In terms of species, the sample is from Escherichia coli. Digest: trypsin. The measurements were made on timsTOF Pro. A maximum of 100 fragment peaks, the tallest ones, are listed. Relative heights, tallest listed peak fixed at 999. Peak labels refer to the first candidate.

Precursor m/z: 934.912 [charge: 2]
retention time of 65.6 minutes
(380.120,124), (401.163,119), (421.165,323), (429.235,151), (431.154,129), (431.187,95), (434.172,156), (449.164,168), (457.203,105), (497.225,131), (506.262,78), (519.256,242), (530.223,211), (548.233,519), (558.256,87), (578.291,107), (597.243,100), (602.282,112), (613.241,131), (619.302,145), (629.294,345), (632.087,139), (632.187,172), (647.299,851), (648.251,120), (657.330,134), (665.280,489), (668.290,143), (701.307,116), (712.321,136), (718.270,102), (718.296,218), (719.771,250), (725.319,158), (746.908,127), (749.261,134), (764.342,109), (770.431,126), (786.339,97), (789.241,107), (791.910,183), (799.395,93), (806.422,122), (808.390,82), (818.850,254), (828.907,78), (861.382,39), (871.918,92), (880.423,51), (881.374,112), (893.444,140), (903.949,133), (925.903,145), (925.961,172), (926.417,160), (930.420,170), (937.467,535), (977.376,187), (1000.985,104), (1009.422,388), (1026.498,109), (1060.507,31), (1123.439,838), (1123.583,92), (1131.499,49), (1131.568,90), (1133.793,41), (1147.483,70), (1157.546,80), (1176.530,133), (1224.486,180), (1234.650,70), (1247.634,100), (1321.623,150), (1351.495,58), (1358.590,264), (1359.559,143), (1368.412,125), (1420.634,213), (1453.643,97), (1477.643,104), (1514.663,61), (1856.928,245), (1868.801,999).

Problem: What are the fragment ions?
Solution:
* 665.280 = y5
* 764.342 = y6
* 1123.439 = y9
* 1420.634 = y12
* 449.164 = b4
* 548.233 = b5
* 647.299 = b6
* 861.382 = b8
* 1477.643 = b13
* 648.251 = y5-NH3
* 431.154 = b4-H2O
* 530.223 = b5-H2O
* 629.294 = b6-H2O
* 421.165 = a4
* 619.302 = a6
* 925.903 = parent-H2O^2
* 1868.801 = parent

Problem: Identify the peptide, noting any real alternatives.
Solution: {"EDGFVVVDEDVC[Carbamidomethyl]IGC[Carbamidomethyl]R": "firm"}

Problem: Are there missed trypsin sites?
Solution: Count: 0.

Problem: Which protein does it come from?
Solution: Probable anaerobic dimethyl sulfoxide reductase chain YnfG (ynfG, P0AAJ1), residues 88 to 103; the same sequence is also encoded elsewhere (other genes: 1).

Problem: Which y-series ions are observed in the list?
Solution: y5, y6, y9 and y12.

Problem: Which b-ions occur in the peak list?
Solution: b4, b5, b6, b8 and b13.